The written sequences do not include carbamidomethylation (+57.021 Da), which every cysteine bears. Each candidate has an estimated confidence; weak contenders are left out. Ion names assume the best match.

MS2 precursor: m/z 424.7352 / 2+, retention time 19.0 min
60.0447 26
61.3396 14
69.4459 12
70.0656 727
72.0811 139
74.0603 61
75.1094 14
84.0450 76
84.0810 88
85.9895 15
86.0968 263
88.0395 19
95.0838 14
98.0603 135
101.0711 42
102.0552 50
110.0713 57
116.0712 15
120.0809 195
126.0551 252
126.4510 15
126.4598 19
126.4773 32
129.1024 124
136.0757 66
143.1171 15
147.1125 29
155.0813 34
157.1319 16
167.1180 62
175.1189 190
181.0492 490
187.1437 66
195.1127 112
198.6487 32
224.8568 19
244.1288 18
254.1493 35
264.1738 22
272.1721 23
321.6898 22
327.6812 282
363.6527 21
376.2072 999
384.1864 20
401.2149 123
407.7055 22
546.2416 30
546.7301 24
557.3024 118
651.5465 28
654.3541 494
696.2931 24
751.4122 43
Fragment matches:
m/z 175.1189: y1
m/z 401.2149: y3
m/z 557.3024: y5
m/z 654.3541: y6
m/z 327.6812: y6(2+)
m/z 751.4122: y7
m/z 376.2072: y7(2+)
m/z 195.1127: b2
m/z 384.1864: y3-NH3
m/z 167.1180: a2
m/z 264.1738: a3
m/z 155.0813: PG internal
m/z 254.1493: PGV internal
m/z 70.0656: imm P
m/z 72.0811: imm V
m/z 84.0450: imm E-H2O
m/z 102.0552: imm E
Sequence: PPPGVPER
Reliability: 98%
Mods: none
Molecular formula: C38H61N11O11
Monoisotopic mass: 847.4552 Da
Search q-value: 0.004
Specificity: one end was not made by the enzyme
Order not shown by the fragments: G4-V5, P6-E7

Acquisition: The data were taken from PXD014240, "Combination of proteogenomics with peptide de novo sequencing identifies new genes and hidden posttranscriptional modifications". The sample is from Sordaria macrospora. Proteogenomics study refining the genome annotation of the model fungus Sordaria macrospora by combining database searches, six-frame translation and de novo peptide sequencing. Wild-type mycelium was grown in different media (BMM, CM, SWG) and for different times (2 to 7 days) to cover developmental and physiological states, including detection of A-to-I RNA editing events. The sample: strain: R19027 (wild type); genotype: wild type; genome: PRJNA391581; material: mycelium; time: 7 days; medium: BMM liquid medium; method: trypsin digestion, pH 8. Cleavage enzyme: trypsin.